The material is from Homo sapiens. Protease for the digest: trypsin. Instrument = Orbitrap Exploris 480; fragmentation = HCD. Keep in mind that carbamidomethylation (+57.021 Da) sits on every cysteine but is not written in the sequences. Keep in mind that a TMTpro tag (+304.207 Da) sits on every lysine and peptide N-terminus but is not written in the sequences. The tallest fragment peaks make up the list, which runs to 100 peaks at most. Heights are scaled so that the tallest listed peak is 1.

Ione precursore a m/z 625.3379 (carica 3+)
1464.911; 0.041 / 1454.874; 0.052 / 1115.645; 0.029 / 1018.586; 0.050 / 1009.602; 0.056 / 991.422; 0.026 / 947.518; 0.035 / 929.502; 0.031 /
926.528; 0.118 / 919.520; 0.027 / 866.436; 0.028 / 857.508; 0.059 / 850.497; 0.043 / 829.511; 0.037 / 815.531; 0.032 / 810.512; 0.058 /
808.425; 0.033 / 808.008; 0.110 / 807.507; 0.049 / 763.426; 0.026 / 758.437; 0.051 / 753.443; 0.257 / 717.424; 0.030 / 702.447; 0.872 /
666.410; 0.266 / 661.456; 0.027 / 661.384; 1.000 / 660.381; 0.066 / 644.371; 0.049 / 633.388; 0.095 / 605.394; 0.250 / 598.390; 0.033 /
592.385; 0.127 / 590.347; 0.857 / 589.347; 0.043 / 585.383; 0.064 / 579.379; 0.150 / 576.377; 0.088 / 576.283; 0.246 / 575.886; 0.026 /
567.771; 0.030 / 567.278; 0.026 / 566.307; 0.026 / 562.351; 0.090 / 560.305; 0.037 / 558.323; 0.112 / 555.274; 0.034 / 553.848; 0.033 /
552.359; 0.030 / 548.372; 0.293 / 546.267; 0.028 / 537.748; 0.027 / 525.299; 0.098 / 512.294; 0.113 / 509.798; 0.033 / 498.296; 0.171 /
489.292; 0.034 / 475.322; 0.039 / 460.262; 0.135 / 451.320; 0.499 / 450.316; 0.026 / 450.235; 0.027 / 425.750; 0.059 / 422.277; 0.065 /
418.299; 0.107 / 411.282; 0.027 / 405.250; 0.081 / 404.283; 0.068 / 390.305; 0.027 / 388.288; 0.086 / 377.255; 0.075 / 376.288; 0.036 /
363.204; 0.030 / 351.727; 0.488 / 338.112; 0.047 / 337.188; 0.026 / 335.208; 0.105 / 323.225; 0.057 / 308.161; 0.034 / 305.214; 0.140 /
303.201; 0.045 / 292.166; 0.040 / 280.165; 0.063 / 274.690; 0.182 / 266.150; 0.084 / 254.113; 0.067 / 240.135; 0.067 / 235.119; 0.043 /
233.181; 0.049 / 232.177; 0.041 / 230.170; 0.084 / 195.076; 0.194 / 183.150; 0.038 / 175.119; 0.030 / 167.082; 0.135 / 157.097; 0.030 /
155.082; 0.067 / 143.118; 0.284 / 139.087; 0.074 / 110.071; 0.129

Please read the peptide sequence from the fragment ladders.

The precursor is at m/z 625.3379, its charge is 3+, and its neutral mass is 1872.992 Da.

y series, read from the C-terminus, beginning at water plus a proton (19.018):
y1 451.320: +432.302 = K(+304.21)
y2 579.379: +128.059 = Q
y3 666.410: +87.031 = S
y4 753.443: +87.033 = S
y5 850.497: +97.054 = P
Last y ion to MH+: 1023.50 = residues not identified by this step

For the b series, read from the N-terminus and start from a proton (1.007):
b1 418.299: +417.292 = L/I with the terminal +304.21
b2 475.322: +57.023 = G
b3 590.347: +115.025 = D
b4 661.384: +71.037 = A
b5 758.437: +97.053 = P
b6 857.508: +99.071 = V

b 857.508 plus y 850.497 differs from the neutral mass plus two protons by 167.00 = S(+79.97)

The matched sequence, LGDAPVS[+79.9663]PSSQK, has a theoretical mass of 1872.984 Da. Caveat: nothing in these steps tells L from I.

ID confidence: 0.99
Fragment annotation: {"b4": 661.384, "b3": 590.347, "y1": 451.320, "y3": 666.410, "y4": 753.443, "y2": 579.379, "whole tag": 305.214, "y6-H3PO4^2": 460.262, "b7-H3PO4": 926.528, "y8-H3PO4^2": 558.323, "b1": 418.299, "a4": 633.388, "a3": 562.351, "b6": 857.508, "y5^2": 425.750, "b5": 758.437, "y7-H3PO4": 1018.586, "y5": 850.497, "b2": 475.322, "a6": 829.511, "y7-H3PO4^2": 509.798, "y8-H3PO4": 1115.645, "y6-H3PO4": 919.520, "a1": 390.305}